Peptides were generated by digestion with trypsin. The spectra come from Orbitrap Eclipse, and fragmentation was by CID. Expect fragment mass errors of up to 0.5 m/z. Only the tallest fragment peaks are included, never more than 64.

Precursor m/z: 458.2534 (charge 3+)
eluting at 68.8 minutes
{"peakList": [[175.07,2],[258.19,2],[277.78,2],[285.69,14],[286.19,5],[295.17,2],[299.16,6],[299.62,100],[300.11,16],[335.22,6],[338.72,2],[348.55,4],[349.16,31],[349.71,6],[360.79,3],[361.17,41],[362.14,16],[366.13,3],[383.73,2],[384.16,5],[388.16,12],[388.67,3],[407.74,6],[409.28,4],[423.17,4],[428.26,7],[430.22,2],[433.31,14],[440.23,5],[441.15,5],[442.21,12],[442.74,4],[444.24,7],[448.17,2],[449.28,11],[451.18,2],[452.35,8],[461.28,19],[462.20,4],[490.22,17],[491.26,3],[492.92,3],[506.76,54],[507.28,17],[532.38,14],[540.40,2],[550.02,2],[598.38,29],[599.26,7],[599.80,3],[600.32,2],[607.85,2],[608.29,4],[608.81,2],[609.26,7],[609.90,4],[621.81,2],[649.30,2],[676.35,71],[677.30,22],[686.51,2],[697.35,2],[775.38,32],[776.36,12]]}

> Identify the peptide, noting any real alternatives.
* [TMTpro]-GVHVWEWR 99%

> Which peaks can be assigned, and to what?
{"b(3)++": 299.62, "y(4)": 676.35, "y(2)": 361.17, "y(5)": 775.38, "b(4)++": 349.16, "b(3)": 598.38, "y(4) iso1": 677.30, "b(2)": 461.28, "b(6)++": 507.28, "y(3)": 490.22, "a(2) or b(5)-H2O++": 433.31, "y(5) iso1": 776.36, "b(5)++": 442.21, "y(5)++": 388.16, "prec-H2O+++": 452.35, "b(3) iso1": 599.26, "b(2) iso1": 462.20, "b(7)++": 599.80, "y(3) iso1": 491.26, "b(4)": 697.35}